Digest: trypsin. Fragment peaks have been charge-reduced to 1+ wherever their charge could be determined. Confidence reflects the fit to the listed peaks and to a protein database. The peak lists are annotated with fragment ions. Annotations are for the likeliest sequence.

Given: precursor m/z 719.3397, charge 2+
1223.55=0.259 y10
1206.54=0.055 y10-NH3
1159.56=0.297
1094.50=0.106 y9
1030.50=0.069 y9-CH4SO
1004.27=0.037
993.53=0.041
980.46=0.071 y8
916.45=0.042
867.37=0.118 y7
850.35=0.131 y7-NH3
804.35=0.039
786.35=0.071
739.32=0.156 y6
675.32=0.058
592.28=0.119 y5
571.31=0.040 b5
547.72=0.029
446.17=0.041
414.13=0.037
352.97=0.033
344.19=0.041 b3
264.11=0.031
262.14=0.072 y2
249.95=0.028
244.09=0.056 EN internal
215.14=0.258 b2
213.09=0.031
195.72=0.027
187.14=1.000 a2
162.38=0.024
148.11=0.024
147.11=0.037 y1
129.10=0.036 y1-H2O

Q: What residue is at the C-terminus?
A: Lysine (K)

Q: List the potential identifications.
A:
#1 TIENLQM[Oxidation]C[Carbamidomethyl]GLDK: 99%

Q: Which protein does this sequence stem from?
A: Peroxisomal N(1)-acetyl-spermine/spermidine oxidase-like (LOC113493827, A0A7E5VH54, Trichoplusia ni), residues 278 to 289.

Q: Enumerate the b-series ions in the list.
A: b2, b3 and b5.

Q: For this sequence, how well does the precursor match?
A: Calculated m/z: 719.3393; error: +0.6 ppm.